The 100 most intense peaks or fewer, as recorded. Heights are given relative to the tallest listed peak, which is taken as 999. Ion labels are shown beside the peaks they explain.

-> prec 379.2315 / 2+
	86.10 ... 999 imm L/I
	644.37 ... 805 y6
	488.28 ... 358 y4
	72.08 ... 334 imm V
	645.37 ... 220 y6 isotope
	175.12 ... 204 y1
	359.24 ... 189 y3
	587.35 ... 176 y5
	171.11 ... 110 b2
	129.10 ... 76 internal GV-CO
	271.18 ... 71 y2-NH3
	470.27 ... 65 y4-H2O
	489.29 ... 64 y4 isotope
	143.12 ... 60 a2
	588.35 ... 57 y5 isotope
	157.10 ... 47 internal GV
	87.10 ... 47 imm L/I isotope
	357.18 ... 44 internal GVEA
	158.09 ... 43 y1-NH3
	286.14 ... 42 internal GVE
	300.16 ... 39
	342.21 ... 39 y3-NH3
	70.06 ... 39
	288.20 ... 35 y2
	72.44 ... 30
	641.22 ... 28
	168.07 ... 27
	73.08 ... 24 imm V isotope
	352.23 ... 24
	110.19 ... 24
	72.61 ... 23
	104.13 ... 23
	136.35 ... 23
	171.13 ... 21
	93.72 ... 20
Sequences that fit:
1. LGVEALR: 99%
Modified residues: none
Formula: C33H60N10O10
Error: -1.2 ppm
Share of listed intensity explained: 93%
Bonds covered: 6 of 6
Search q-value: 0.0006
Order taken from the database: none

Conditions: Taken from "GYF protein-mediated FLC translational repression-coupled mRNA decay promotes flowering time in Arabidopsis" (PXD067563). In terms of species, the sample is from Arabidopsis thaliana. Experimental condition: material: seedlings; time: 1 week old; genotype: wild type; treatment: GFP-Trap pull-down; extract: GFP-Trap immunoprecipitate, on-bead digest. enzyme=trypsin. Fragmentation by HCD; spectra measured on Orbitrap Eclipse.